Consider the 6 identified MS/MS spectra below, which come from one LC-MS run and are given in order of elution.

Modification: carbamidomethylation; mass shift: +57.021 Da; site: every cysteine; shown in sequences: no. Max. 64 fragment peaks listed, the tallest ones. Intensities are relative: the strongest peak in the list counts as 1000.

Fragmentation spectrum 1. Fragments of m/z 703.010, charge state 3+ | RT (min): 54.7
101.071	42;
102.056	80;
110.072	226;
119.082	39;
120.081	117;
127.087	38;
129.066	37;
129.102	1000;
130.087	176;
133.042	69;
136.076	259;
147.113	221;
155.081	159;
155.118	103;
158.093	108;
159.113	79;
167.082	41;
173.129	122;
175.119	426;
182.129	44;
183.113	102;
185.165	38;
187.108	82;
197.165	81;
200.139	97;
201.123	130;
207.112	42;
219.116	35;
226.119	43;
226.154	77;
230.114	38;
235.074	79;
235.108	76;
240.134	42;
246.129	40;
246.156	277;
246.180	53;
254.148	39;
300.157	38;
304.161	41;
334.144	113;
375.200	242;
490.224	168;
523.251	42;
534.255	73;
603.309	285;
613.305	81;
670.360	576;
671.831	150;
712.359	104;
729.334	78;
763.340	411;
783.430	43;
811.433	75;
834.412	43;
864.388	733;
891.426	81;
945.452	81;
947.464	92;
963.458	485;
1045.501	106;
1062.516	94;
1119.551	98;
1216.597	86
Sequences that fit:
1. VSM[+15.9949]VTKDNPGVVTCLDEAR, probability 99%
Calculated monoisotopic mass: 2106.0085 Da | Taxon: Homo sapiens
Annotated peaks: y1 at 175.119; y2 at 246.156; y3 at 375.200; y4 at 490.224; y5 at 603.309; y6 at 763.340; y7 at 864.388; y8 at 963.458; y9 at 1062.516; y10 at 1119.551; y11 at 1216.597; b2 at 187.108; b3 at 334.144; b5 at 534.255; b8 at 891.426; b10 at 1045.501; b10++ at 523.251; y1-NH3 at 158.093; y8-H2O at 945.452; a2 at 159.113; internal PG-CO at 127.087; internal PG at 155.081; internal VT-CO at 173.129; internal VT-H2O at 183.113; internal VT at 201.123; internal SM[+15.9949] at 235.074; internal PGV at 254.148; imm(E) at 102.056; imm(C(cam)) at 133.042

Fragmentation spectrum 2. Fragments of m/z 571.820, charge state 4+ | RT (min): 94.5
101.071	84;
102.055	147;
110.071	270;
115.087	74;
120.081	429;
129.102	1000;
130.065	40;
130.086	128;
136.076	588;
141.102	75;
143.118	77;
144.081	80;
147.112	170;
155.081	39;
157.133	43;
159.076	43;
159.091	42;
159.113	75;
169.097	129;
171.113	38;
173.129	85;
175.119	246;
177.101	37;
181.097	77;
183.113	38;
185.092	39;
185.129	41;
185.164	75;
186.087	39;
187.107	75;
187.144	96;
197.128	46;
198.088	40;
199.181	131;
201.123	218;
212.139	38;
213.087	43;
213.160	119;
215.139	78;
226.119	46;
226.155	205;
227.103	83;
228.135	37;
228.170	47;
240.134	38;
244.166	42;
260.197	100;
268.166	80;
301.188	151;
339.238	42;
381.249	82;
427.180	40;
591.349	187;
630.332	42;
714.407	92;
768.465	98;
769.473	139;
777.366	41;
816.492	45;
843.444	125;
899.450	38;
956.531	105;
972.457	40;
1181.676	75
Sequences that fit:
1. KIKGDM[+15.9949]DISVPKLEGDLKGPK, probability 90%
Calculated monoisotopic mass: 2283.2508 Da | Taxon: Homo sapiens
Annotated peaks: y1 at 147.112; y2 at 244.166; y3 at 301.188; y4++ at 215.139; y7 at 714.407; y8 at 843.444; y9 at 956.531; y11 at 1181.676; y11++ at 591.349; y1-H2O at 129.102; y1-NH3 at 130.086; y2-H2O at 226.155; b8-H2O at 899.450; imm(E) at 102.055

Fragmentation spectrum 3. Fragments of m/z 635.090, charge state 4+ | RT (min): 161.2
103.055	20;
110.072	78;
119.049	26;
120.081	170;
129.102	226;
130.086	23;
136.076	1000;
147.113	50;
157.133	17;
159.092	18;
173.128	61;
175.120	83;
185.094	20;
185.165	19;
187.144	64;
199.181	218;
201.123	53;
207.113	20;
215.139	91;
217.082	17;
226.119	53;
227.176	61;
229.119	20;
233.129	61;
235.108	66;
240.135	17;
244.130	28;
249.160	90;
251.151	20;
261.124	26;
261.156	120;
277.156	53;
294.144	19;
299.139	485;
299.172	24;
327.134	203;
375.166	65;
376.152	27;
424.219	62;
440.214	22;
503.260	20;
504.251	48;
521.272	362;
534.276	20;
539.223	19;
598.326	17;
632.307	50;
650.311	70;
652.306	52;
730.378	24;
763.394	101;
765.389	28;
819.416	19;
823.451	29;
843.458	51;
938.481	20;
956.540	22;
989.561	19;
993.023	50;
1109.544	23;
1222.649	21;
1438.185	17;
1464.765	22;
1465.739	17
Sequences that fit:
1. YYLLSGAGEHLKTDLLLEPYNK, probability 90%
Calculated monoisotopic mass: 2536.3213 Da | Taxon: Homo sapiens
Annotated peaks: y1 at 147.113; y2 at 261.156; y3 at 424.219; y4 at 521.272; y5 at 650.311; y6 at 763.394; y8 at 989.561; y18++ at 993.023; b2 at 327.134; b3 at 440.214; y1-H2O at 129.102; y1-NH3 at 130.086; y2-NH3 at 244.130; y4-H2O at 503.260; y4-NH3 at 504.251; y5-H2O at 632.307; a2 at 299.139; internal LS-CO at 173.128; internal LL-CO at 199.181; internal LS at 201.123; internal TD at 217.082; internal LL at 227.176; internal DL at 229.119; internal PY-CO at 233.129; internal YL-CO at 249.160; internal HL at 251.151; internal PY at 261.124; internal YL at 277.156; internal PYN at 375.166; imm(H) at 110.072; imm(Y) at 136.076

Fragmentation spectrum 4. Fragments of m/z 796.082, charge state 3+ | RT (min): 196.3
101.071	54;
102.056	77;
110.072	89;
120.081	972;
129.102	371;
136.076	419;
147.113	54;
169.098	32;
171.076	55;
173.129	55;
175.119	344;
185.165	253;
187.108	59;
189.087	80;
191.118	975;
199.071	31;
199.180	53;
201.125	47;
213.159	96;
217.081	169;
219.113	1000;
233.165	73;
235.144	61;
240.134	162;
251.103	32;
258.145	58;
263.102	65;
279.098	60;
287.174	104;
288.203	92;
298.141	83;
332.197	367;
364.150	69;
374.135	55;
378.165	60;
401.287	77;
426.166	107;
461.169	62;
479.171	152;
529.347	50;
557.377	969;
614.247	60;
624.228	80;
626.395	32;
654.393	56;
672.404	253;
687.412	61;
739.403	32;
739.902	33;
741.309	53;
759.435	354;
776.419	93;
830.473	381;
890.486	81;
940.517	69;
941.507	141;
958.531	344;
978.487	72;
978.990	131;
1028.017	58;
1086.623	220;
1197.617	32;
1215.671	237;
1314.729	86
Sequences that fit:
1. AFIVSEFDYVEKQASN[+0.9840]GVLIR, probability 99%
Calculated monoisotopic mass: 2385.2216 Da | Taxon: Homo sapiens
Annotated peaks: y1 at 175.119; y2 at 288.203; y3 at 401.287; y5 at 557.377; y6 at 672.404; y7 at 759.435; y8 at 830.473; y9 at 958.531; y10 at 1086.623; y11 at 1215.671; y12 at 1314.729; y13++ at 739.403; y17++ at 978.487; y18++ at 1028.017; b2 at 219.113; b3 at 332.197; y9-H2O at 940.517; y9-NH3 at 941.507; a2 at 191.118; internal VS-H2O at 169.098; internal IV-CO at 185.165; internal VS at 187.108; internal SE-CO at 189.087; internal SE-H2O at 199.071; internal IV at 213.159; internal SE at 217.081; internal EK-H2O at 240.134; internal DY-CO at 251.103; internal EK at 258.145; internal FD at 263.102; internal DY at 279.098; internal SEF at 364.150; internal DYV at 378.165; internal FDY at 426.166; imm(Q) at 101.071; imm(E) at 102.056; imm(F) at 120.081; imm(Y) at 136.076; y13++ M+1 at 739.902; y17++ M+1 at 978.990

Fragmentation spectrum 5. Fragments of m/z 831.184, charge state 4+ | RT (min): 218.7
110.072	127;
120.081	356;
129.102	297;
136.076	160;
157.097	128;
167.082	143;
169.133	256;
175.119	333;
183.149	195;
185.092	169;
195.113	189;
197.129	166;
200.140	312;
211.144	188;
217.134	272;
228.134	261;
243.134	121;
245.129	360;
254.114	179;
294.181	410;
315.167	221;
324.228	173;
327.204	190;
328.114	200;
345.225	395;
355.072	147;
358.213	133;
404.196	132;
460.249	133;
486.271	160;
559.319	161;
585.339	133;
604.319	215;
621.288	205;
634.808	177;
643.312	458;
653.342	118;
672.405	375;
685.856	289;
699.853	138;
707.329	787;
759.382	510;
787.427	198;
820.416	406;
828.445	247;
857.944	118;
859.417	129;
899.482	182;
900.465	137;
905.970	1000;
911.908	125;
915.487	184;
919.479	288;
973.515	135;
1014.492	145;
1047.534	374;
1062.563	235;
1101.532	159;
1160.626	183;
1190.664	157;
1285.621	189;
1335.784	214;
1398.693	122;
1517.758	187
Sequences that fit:
1. PSSPAFRIEDANLIPPVPDDKFQDLVDAVR, probability 99%
Calculated monoisotopic mass: 3320.7041 Da | Taxon: Homo sapiens
Annotated peaks: y1 at 175.119; y3 at 345.225; y4 at 460.249; y5 at 559.319; y6 at 672.405; y7 at 787.427; y8 at 915.487; y9 at 1062.563; y10 at 1190.664; y11++ at 653.342; y13 at 1517.758; y13++ at 759.382; y16++ at 905.970; y16+++ at 604.319; b2 at 185.092; b12 at 1285.621; b12++ at 643.312; b13 at 1398.693; b13++ at 699.853; b2-H2O at 167.082; b3-H2O at 254.114; a2 at 157.097; internal PV-CO at 169.133; internal IP-CO at 183.149; internal PP at 195.113; internal PV at 197.129; internal NL-CO at 200.140; internal IP at 211.144; internal NL at 228.134; internal IE at 243.134; internal PPV at 294.181; internal LIP at 324.228; internal PDD at 328.114; internal PPVPDD at 621.288; imm(F) at 120.081

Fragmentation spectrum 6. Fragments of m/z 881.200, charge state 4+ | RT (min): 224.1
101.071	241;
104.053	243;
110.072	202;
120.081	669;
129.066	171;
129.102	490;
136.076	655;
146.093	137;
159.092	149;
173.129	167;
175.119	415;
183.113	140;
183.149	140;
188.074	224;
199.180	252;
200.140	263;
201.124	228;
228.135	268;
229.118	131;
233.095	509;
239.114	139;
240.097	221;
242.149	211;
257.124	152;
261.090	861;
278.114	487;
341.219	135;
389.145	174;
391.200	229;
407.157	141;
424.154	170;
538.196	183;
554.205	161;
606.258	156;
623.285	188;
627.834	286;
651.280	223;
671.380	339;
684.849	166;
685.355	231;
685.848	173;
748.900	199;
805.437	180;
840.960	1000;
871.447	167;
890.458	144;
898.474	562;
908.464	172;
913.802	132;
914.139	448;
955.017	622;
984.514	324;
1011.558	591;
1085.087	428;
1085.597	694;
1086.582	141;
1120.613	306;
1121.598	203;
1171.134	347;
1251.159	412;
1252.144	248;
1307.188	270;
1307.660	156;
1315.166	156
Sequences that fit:
1. MEYNLIQQCTAFLLDALKNNRPSEGPLQTR with an M+1 precursor, probability 90%
Calculated monoisotopic mass: 3519.7603 Da | Taxon: Homo sapiens
Annotated peaks: y1 at 175.119; y6 at 671.380; y9 at 984.514; y11++ at 627.834; y12++ at 684.849; y13++ at 748.900; y14++ at 805.437; y15++ at 840.960; y16++ at 898.474; y17++ at 955.017; y18++ at 1011.558; y19++ at 1085.087; y20++ at 1120.613; y21++ at 1171.134; y22++ at 1251.159; y23++ at 1315.166; b2 at 261.090; b3 at 424.154; b4 at 538.196; b5 at 651.280; a2 at 233.095; a5 at 623.285; internal NL-CO at 200.140; internal LD-CO at 201.124; internal NL at 228.135; internal LD at 229.118; internal IQ at 242.149; internal QQ at 257.124; internal YN at 278.114; internal NLI at 341.219; internal EYN-H2O at 389.145; internal YNL at 391.200; internal EYN at 407.157; imm(Q) at 101.071; imm(M) at 104.053; imm(F) at 120.081; imm(Y) at 136.076; y12++ M+1 at 685.355; y19++ M+1 at 1085.597

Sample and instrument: Sampled organism(s): Homo sapiens. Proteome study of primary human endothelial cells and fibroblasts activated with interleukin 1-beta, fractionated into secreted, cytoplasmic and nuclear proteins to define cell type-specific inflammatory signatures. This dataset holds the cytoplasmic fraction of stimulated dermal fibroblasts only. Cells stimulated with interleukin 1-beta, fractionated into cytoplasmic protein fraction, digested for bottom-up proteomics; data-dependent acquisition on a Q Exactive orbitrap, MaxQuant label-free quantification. Sample conditions: material: primary fibroblasts; treatment: interleukin 1-beta; extract: cytoplasmic fraction; method: Q Exactive, data-dependent, label-free. These are HCD spectra.